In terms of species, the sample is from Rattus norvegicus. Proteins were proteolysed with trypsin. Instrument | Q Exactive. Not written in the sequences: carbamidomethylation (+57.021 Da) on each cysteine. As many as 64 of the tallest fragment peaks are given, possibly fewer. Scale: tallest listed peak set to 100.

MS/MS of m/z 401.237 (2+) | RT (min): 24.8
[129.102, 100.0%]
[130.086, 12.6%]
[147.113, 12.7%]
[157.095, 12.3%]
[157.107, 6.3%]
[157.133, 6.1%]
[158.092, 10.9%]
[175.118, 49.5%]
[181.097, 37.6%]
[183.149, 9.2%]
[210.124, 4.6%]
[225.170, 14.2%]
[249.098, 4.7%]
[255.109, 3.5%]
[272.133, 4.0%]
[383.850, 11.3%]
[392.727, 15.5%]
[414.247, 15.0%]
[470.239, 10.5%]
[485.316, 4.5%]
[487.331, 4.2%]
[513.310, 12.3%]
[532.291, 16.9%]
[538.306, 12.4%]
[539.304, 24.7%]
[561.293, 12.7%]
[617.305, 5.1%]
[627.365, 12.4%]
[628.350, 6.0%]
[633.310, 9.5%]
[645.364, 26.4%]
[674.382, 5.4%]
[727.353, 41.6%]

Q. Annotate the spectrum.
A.
  175.118 y1 +R
  532.291 y5
  645.364 y6 +I
  414.247 b4
  513.310 b5 +V
  627.365 b6 +N
  157.107 y1-H2O
  158.092 y1-NH3
  272.133 y2-NH3
  628.350 y6-NH3
  485.316 a5
  392.727 precursor-NH3^2

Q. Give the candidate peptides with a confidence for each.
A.
- RISGVNR - secure